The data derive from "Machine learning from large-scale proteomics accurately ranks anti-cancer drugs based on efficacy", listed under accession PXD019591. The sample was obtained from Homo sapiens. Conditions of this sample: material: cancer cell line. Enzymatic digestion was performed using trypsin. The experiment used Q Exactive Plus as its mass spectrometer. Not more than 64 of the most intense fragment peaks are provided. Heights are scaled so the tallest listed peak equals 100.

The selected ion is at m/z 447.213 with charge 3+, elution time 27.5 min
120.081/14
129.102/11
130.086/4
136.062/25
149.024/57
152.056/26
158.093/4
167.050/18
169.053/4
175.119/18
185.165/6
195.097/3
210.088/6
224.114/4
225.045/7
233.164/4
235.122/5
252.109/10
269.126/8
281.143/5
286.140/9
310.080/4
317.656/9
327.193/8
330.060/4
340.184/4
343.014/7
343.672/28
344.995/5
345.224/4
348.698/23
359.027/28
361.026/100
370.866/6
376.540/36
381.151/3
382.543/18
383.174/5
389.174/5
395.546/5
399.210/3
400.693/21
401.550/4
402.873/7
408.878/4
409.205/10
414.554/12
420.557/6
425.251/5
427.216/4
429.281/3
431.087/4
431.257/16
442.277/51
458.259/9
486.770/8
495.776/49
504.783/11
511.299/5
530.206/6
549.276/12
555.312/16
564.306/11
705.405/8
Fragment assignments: 158.093 is y1-NH3; 175.119 is y1; 224.114 is a3; 252.109 is b3; 269.126 is b5 2+; 317.656 is b6 2+; 345.224 is y3; 381.151 is b4; 400.693 is b8-H3PO4 2+; 414.554 is prec-H3PO4 3+; 425.251 is y4-NH3; 431.257 is y8-H3PO4 2+; 442.277 is y4; 495.776 is y9-H3PO4 2+; 511.299 is y5-H3PO4; 564.306 is y10-H3PO4 2+; 705.405 is y7-H3PO4
Possible peptides:
- GGHERPPS(+79.97)PGLR (99%)
PTMs: phosphorylation on S8; Molecular formula: C53H87N20O19P; Monoisotopic mass: 1338.6194 Da; Matched intensity: 29%; Bonds covered: 7 of 11; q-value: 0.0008; From protein: Pleckstrin homology-like domain family B member 1 (PHLDB1, Q86UU1); Position in protein: 317-328; Organism: Homo sapiens; Order not shown by the fragments: G1-H3, P7-S8, G10-L11